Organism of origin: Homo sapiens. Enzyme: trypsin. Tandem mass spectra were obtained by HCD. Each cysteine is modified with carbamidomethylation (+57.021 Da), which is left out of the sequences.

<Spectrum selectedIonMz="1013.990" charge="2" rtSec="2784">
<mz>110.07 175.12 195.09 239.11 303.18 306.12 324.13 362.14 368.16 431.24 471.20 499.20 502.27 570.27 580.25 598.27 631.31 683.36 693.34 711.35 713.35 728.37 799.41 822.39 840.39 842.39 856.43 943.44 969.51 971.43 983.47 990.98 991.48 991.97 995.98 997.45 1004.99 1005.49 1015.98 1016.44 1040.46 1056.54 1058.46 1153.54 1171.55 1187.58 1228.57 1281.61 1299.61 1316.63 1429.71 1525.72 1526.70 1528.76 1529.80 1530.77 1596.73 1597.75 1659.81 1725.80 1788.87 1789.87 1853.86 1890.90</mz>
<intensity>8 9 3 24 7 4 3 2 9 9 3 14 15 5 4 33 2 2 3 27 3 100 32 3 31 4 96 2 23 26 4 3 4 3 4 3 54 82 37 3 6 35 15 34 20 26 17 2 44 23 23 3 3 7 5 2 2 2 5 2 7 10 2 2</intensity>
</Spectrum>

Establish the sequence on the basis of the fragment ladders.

The precursor m/z of 1013.990 at charge 2+ translates to a neutral mass of 2025.965 Da.

y series, read from the C-terminus, beginning at water plus a proton (19.018):
y1 175.12: +156.10 = R
y2 303.18: +128.06 = Q
y3 431.24: +128.06 = Q
y4 502.27: +71.03 = A
y5 631.31: +129.04 = E
y6 728.37: +97.06 = P
y7 799.41: +71.04 = A
y8 856.43: +57.02 = G
y9 969.51: +113.08 = L/I
y10 1056.54: +87.03 = S
y11 1187.58: +131.04 = M
y12 1316.63: +129.05 = E
y13 1429.71: +113.08 = L/I
y15 1659.81: +230.10 = a gap consistent with E + T, or M + V
Final y -> MH+: 367.16 = an open gap

In the b series, reading runs from the N-terminus and begins at a proton (1.007):
b2 239.11: +238.10 = a gap consistent with H + T
b3 368.16: +129.05 = E
b4 499.20: +131.04 = M
b5 598.27: +99.07 = V
b6 711.35: +113.08 = L/I
b7 840.39: +129.04 = E
b8 971.43: +131.04 = M
b9 1058.46: +87.03 = S
b10 1171.55: +113.09 = L/I
b11 1228.57: +57.02 = G
b12 1299.61: +71.04 = A
b 1596.73: +297.12 = an open gap
Gap between the last b ion and the whole peptide (MH+, less water): 412.23 = an open gap

From these steps alone: (238.10 Da)EMVLEMSLGAPEAQQR. L is written for L/I.

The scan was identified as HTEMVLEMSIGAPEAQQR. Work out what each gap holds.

Gap 238.10 -> HT (238.107)
Total: 2025.961 Da calculated, 2025.965 Da from the precursor.

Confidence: 99%
Ion assignments:
imm. H	110.07
y1	175.12
b2	239.11
y2	303.18
TEM internal	362.14
b3	368.16
y3	431.24
a4	471.20
b4	499.20
y4	502.27
a5	570.27
b5	598.27
y5	631.31
a6	683.36
b6-H2O	693.34
b6	711.35
y6	728.37
y7	799.41
b7-H2O	822.39
b7	840.39
y8	856.43
a8	943.44
y9	969.51
b8	971.43
precursor-H2O^2+	1004.99
precursor-H2O^2+ iso1	1005.49
b9-H2O	1040.46
y10	1056.54
b9	1058.46
b10-H2O	1153.54
b10	1171.55
y11	1187.58
b11	1228.57
b12	1299.61
y12	1316.63
y13	1429.71
b15	1596.73
y15	1659.81
y16	1788.87
y16 iso1	1789.87